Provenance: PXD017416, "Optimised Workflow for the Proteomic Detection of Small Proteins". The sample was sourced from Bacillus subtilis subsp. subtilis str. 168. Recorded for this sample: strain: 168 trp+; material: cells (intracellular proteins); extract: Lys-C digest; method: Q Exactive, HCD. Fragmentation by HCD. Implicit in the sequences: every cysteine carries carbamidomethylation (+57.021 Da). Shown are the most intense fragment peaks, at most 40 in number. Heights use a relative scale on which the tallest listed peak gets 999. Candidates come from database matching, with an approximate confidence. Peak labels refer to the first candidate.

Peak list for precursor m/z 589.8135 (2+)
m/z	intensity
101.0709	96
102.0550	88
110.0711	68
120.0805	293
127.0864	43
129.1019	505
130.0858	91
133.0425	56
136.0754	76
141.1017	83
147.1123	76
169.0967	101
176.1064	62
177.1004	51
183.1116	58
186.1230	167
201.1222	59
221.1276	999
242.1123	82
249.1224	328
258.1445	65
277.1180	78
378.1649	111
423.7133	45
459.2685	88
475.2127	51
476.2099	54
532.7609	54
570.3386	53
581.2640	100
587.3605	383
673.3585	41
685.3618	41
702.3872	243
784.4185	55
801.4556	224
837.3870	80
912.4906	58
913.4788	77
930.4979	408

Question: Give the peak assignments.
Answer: 147.1123 = y1 +K, 587.3605 = y5, 702.3872 = y6 +D, 801.4556 = y7 +V, 930.4979 = y8 +E, 249.1224 = b2 +TF, 378.1649 = b3 +E, 129.1019 = y1-H2O, 130.0858 = y1-NH3, 570.3386 = y5-NH3, 685.3618 = y6-NH3, 912.4906 = y8-H2O, 913.4788 = y8-NH3, 221.1276 = a2, 277.1180 = internal FE, 102.0550 = imm E, 120.0805 = imm F

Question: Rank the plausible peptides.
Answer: TFEVDVRANK
Est. probability: 99%

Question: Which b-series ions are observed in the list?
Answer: b2 and b3.

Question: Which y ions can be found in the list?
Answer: y1, y5, y6, y7 and y8.

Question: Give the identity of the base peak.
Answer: Ion: a2. m/z: 221.1276. Corresponds to the first 2 residues (TF), charge 1+, minus CO.